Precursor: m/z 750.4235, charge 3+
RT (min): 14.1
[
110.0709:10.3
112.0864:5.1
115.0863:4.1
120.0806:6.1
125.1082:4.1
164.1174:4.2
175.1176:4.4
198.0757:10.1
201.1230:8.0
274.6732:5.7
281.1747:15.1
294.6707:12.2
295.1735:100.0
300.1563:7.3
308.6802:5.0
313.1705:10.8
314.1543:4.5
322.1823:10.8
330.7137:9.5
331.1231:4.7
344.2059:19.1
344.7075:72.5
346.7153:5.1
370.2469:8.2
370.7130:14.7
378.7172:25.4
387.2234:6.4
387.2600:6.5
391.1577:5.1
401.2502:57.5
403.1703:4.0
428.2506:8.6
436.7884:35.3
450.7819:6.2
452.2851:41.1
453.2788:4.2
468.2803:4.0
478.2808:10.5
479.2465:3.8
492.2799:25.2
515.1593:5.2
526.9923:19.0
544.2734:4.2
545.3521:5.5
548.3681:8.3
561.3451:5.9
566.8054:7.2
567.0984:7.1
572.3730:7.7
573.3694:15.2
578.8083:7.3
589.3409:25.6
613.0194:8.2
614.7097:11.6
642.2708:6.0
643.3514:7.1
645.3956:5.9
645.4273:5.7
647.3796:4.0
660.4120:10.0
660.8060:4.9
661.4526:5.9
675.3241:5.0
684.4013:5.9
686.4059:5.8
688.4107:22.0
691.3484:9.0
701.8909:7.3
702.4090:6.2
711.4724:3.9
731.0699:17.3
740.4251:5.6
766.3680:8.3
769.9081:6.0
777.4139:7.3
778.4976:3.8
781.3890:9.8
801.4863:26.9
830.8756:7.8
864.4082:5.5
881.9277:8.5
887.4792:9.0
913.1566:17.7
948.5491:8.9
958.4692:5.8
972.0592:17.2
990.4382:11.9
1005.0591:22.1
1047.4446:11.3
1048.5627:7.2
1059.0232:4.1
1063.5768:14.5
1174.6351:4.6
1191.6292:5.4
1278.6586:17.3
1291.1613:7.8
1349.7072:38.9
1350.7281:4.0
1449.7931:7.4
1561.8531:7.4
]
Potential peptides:
#1 (tmtpro)-FHVLVASQDFVESVLVR - near certain, 98%
Mods: a TMTpro tag on the N-terminus; Elemental formula: C98[13C]7H166N24[15N]2O28; Monoisotopic mass: 2248.2540 Da; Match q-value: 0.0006; Taxon: Homo sapiens
Peak labels: y1 = 175.1176 | y5 = 573.3694 | y6 = 702.4090 | y8 = 948.5491 | y9 = 1063.5768 | y10 = 1191.6292 | y11 = 1278.6586 | y12 = 1349.7072 | y14 = 1561.8531 | b1 = 452.2851 | b2 = 589.3409 | b2(2+) = 295.1735 | b3 = 688.4107 | b3(2+) = 344.7075 | b4 = 801.4863 | b4(2+) = 401.2502 | b5(2+) = 450.7819 | y3-17 = 370.2469 | y6-18 = 684.4013 | a2 = 561.3451 | a3 = 660.4120 | internal SQD = 331.1231 | internal QDF = 391.1577 | Imm-H = 110.0709 | Imm-R-17 = 112.0864 | Imm-F = 120.0806

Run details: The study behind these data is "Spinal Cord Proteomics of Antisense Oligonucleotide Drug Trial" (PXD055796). Species of origin: Homo sapiens. Conditions of this sample: run type: fraction series; material: spinal cord tissue; extract: high-pH reversed-phase peptide fraction; fraction: 25. Digestion protease: trypsin. MS2 spectra: HCD, acquired on Orbitrap Astral.